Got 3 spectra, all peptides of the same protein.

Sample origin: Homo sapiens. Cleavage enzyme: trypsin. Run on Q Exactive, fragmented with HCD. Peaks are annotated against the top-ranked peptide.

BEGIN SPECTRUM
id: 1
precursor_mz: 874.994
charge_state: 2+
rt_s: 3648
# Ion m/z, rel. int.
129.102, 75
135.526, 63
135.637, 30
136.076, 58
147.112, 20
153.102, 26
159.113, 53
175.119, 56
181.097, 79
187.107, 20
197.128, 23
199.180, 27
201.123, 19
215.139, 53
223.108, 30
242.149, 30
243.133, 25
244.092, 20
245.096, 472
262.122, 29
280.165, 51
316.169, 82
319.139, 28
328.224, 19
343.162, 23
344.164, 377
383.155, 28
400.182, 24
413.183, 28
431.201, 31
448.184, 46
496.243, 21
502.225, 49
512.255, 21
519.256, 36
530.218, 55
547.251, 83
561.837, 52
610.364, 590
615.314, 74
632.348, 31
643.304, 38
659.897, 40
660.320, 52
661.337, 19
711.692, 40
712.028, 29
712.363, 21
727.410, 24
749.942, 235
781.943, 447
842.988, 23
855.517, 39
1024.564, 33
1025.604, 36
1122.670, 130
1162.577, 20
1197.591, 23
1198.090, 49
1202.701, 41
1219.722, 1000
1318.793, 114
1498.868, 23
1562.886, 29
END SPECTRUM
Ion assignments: 136.076 -> immonium Y, 159.113 -> a2, 175.119 -> y1, 187.107 -> b2, 197.128 -> internal VP, 245.096 -> internal PM[Oxidation], 344.164 -> internal VPM[Oxidation], 413.183 -> b4-H2O, 431.201 -> b4, 512.255 -> b5-H2O, 561.837 -> y9++, 610.364 -> y10++, 659.897 -> y11++, 727.410 -> y5, 749.942 -> y13-CH4SO++, 781.943 -> y13++, 842.988 -> parent-CH4SO++, 855.517 -> y6, 1025.604 -> y8, 1122.670 -> y9, 1202.701 -> y10-NH3, 1219.722 -> y10, 1318.793 -> y11, 1562.886 -> y13
Peptide candidates:
#1 SVPM[Oxidation]VPPGIKYLYLR: 0.99

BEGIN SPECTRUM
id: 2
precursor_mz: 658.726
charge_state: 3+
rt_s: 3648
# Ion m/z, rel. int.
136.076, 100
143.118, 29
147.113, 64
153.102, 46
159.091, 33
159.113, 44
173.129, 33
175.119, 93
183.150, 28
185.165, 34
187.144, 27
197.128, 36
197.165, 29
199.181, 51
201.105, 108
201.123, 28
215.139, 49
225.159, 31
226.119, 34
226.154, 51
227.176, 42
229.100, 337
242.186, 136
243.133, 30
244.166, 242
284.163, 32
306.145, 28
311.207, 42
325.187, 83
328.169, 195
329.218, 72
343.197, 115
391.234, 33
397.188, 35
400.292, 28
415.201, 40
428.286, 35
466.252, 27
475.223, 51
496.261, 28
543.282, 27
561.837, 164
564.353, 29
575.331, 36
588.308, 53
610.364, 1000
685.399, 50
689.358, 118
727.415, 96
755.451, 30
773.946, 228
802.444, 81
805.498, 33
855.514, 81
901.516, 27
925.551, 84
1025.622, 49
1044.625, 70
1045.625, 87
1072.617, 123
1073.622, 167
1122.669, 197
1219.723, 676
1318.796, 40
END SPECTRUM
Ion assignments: 136.076 -> immonium Y, 175.119 -> y1, 197.128 -> internal VP, 201.105 -> internal PM-CO, 225.159 -> b2-NH3, 229.100 -> internal PM, 242.186 -> b2, 284.163 -> internal SVP, 311.207 -> b3-H2O, 328.169 -> internal VPM, 329.218 -> b3, 400.292 -> a4, 415.201 -> internal SVPM, 428.286 -> b4, 561.837 -> y9++, 564.353 -> y4, 610.364 -> y10++, 727.415 -> y5, 755.451 -> b7, 773.946 -> y13++, 855.514 -> y6, 1025.622 -> y8, 1122.669 -> y9, 1219.723 -> y10, 1318.796 -> y11
Peptide candidates:
#1 LKSVPMVPPGIKYLYLR: 0.99

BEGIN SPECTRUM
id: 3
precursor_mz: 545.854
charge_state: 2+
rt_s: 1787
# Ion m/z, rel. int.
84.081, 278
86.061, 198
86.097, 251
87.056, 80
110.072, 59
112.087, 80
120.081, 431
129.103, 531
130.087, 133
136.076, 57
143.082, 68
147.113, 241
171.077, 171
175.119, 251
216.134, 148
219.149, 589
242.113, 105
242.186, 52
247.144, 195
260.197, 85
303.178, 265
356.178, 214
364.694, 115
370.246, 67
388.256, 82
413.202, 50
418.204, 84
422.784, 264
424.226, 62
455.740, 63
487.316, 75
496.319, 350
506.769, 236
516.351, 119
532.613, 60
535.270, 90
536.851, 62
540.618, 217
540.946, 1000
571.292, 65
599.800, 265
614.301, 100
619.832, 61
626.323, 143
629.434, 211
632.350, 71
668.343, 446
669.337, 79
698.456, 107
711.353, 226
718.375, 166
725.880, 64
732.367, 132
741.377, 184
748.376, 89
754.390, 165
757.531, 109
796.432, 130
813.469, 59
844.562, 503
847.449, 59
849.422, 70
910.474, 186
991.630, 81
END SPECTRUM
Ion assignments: 84.081 -> immonium K-NH3, 86.097 -> immonium L/I, 120.081 -> immonium F, 129.103 -> y1-H2O, 130.087 -> y1-NH3, 147.113 -> y1, 219.149 -> a2, 242.186 -> y2-H2O, 247.144 -> b2, 260.197 -> y2, 370.246 -> y3-H2O, 388.256 -> y3, 422.784 -> y7++, 487.316 -> y8-H2O++, 496.319 -> y8++, 516.351 -> y4, 536.851 -> parent-H2O++, 629.434 -> y5, 757.531 -> y6, 844.562 -> y7, 991.630 -> y8
Peptide candidates:
#1 VFSKLKQLK: 0.99

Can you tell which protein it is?
Lumican (LUM, P51884).

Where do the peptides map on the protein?
LKSVPMVPPGIKYLYLR (58-74), SVPMVPPGIKYLYLR (60-74), VFSKLKQLK (111-119).

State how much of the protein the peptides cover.
The peptides cover 26 of the 338 residues, i.e. 8%.